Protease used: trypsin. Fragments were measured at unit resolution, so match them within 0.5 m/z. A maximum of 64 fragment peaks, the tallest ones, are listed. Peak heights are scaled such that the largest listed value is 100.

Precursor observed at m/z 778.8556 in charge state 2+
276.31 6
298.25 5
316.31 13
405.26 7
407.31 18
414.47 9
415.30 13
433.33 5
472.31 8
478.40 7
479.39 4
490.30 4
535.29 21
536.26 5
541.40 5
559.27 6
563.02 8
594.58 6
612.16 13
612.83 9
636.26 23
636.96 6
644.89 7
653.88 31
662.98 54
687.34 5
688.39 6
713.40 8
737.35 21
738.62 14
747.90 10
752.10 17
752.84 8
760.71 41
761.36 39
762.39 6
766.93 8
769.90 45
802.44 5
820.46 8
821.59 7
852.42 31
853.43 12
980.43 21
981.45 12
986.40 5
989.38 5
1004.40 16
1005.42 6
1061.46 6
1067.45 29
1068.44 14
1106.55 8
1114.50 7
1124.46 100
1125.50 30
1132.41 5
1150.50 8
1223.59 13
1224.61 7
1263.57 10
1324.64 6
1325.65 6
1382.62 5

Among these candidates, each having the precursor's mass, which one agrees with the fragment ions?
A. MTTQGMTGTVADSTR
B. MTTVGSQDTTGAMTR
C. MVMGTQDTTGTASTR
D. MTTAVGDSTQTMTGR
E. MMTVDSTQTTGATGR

Option: B; peptide: MTTVGSQDTTGAMTR. Matched b and y ions stand at 8 for A, 21 for B, 4 for C, 9 for D and 6 for E.

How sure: 99%
Assignments:
276.31  y2
407.31  y3
478.40  y4
535.29  y5
636.26  y6
737.35  y7
852.42  y8
980.43  y9
1067.45  y10
1124.46  y11
563.02  y11^2
1223.59  y12
612.16  y12^2
1324.64  y13
662.98  y13^2
713.40  y14^2
433.33  b4
490.30  b5
820.46  b8
1150.50  b12
1382.62  b14
1106.55  y11-H2O
653.88  y13-H2O^2
415.30  b4-H2O
472.31  b5-H2O
559.27  b6-H2O
687.34  b7-H2O
688.39  b7-NH3
802.44  b8-H2O
1004.40  b10-H2O
1061.46  b11-H2O
1132.41  b12-H2O
1263.57  b13-H2O
405.26  a4
769.90  parent-H2O^2
536.26  y5 isotope
853.43  y8 isotope
981.45  y9 isotope
1068.44  y10 isotope
1125.50  y11 isotope
1224.61  y12 isotope
1325.65  y13 isotope